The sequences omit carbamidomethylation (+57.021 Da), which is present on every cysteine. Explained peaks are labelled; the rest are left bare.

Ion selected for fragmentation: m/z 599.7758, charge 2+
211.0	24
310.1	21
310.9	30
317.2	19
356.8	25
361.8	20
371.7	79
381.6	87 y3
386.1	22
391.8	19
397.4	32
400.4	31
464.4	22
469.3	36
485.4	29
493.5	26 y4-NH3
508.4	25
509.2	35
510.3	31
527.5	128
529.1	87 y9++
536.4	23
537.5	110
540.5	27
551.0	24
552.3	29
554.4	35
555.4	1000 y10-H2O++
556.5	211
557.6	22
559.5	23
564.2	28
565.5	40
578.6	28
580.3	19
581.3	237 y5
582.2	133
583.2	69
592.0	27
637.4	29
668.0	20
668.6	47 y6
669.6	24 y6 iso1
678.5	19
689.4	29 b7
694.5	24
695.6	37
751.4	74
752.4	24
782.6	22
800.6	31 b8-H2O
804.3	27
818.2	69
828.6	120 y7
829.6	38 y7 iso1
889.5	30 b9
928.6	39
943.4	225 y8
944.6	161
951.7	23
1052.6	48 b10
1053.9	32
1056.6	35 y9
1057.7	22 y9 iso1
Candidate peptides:
  AALDCSAEAYK: 99%
Chemical formula: C50H79N13O19S
Share of listed intensity explained: 50%
Bonds covered: 9 of 10
From protein: Secreted protein (SLIV_36430, A0ABN4ELR6)
Position in protein: 275-285
Measured neutral mass: 1197.537 Da

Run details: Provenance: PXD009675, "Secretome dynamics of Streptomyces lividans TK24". Material from Streptomyces lividans TK24 was analysed. Conditions of this sample: strain: TK24; material: culture supernatant (secretome); medium: minimal medium; time: late-log exponential phase; method: in-solution digestion. Enzyme used for proteolysis: trypsin. Fragmented using CID. Fragment m/z values are accurate only to about 0.5.